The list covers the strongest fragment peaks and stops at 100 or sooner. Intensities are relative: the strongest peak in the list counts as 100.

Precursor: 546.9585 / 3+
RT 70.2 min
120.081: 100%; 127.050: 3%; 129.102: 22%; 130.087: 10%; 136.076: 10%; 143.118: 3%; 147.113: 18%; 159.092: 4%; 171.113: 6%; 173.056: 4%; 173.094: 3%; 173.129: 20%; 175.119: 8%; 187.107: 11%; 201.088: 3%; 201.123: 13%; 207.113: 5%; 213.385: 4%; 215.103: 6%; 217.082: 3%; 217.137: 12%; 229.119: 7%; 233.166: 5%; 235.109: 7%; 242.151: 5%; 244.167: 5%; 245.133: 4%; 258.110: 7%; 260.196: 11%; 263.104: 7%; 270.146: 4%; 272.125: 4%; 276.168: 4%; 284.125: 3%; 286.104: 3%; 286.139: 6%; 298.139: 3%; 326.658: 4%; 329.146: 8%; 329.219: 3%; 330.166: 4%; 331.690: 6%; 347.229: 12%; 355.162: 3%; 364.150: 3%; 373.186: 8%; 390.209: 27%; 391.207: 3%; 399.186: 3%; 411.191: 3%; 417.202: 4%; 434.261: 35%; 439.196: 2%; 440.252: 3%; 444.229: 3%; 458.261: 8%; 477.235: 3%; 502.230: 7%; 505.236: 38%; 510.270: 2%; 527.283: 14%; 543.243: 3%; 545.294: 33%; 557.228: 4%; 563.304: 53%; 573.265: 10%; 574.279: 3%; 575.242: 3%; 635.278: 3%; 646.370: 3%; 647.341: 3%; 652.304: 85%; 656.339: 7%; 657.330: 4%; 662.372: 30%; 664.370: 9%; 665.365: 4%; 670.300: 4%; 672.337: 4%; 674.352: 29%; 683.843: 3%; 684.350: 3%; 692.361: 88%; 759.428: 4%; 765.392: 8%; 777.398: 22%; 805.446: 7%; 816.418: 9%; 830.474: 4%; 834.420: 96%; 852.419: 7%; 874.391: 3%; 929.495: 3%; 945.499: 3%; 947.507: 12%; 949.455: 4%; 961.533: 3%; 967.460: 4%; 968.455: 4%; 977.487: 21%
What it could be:
1) KSLESFLGN(+0.98)VESSLK (confidence 99%)
Elemental formula: C72H119N17O26
Calculated monoisotopic mass: 1637.8512 Da
Precursor error: +1.5 ppm
Intensity explained: 66%
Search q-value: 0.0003
Measured neutral mass: 1637.854 Da
Residues whose order the peaks leave open: K1-L3
Peak labels: [(120.08, "immonium F"), (834.42, "y8"), (692.36, "b6"), (563.30, "y5"), (434.26, "y4"), (545.29, "b5"), (662.37, "y6"), (674.35, "b6-H2O"), (129.10, "y1-H2O"), (777.40, "y7"), (977.49, "b9"), (173.13, "int(SL-CO)"), (147.11, "y1"), (527.28, "b5-H2O"), (201.12, "int(SL)"), (347.23, "y3"), (947.51, "y9"), (187.11, "int(N(+0.98)V-CO)"), (260.20, "y2"), (130.09, "y1-NH3"), (664.37, "a6"), (816.42, "y8-H2O"), (458.26, "b4"), (229.12, "int(VE)"), (235.11, "int(SF)"), (805.45, "b7"), (215.10, "int(N(+0.98)V)"), (171.11, "int(LG)"), (331.69, "y6++"), (286.14, "int(LGN(+0.98))"), (207.11, "int(SF-CO)"), (330.17, "int(SLE)"), (272.13, "int(GN(+0.98)V)"), (417.20, "int(SLES)"), (173.06, "int(GN(+0.98))"), (143.12, "int(LG-CO)"), (440.25, "b4-H2O"), (329.22, "b3"), (477.24, "int(LESF)"), (929.50, "y9-H2O"), (217.08, "int(ES)"), (364.15, "int(ESF)")]

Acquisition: Organism of origin: Maribacter sp. MAR_2009_72. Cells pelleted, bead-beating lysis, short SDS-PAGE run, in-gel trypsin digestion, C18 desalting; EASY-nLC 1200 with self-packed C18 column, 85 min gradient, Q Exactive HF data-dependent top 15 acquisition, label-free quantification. Peptides were produced with trypsin as the protease. Instrument: Q Exactive HF, HCD.